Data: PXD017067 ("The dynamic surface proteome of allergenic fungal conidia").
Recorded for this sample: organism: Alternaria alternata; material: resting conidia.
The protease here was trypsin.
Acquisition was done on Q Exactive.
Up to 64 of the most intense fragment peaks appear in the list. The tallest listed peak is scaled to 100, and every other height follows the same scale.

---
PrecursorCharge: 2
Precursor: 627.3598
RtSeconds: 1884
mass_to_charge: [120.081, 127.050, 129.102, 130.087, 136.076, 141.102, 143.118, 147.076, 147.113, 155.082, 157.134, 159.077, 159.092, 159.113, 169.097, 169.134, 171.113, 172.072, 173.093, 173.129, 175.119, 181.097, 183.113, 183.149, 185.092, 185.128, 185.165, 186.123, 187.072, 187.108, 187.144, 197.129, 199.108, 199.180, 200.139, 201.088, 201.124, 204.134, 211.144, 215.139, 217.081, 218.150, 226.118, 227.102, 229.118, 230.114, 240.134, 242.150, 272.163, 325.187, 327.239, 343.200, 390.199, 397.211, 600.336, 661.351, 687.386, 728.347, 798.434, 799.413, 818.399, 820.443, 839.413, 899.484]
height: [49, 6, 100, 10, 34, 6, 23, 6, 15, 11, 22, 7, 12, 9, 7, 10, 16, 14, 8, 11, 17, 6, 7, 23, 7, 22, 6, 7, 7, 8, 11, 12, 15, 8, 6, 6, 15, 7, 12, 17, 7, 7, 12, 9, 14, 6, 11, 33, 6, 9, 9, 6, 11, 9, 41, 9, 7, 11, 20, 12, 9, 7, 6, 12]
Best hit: IAGITPTPLGEGK - 0.99
Modified residues: none
Molecular formula: C56H96N14O18
Calculated monoisotopic mass: 1252.7027 Da
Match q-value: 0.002
Observed mass: 1252.705 Da
Order taken from the database: I1-A2, P6-T7, P8-L9, G10-E11
Fragment assignments: 129.10 = y1-H2O | 130.09 = y1-NH3 | 147.11 = y1 | 157.13 = a2 | 185.13 = b2 | 186.12 = y2-H2O | 187.11 = y2-NH3 | 204.13 = y2 | 242.15 = b3 | 343.20 = AGIT internal | 390.20 = y4 | 397.21 = TPTP internal | 600.34 = y6 | 798.43 = y8 | 899.48 = y9